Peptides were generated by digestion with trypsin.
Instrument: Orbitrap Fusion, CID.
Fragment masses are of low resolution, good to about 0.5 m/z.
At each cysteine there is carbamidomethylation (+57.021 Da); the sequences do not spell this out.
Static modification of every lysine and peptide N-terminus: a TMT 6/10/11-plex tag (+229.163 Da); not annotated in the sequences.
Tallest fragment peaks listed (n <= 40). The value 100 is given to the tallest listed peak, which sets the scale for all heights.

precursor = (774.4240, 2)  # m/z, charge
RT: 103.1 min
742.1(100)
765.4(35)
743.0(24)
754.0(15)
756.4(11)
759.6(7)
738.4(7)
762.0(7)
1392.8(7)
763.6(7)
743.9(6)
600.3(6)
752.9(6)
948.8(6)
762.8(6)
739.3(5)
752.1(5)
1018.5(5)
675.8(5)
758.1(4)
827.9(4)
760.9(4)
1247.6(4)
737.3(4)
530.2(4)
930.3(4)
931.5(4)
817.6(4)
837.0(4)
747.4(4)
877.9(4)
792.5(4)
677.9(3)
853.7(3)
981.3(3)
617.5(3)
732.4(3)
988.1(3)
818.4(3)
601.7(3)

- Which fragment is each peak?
  prec-H2O++ 765.4 | y10 1018.5 | y12 1247.6 | b3 530.2 | b6 817.6

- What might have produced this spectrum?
  1. ATQSLSMPASLGR (0.99)

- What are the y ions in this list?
  y10 and y12.

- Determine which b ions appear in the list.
  b3 and b6.

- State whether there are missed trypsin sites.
  No missed cleavages.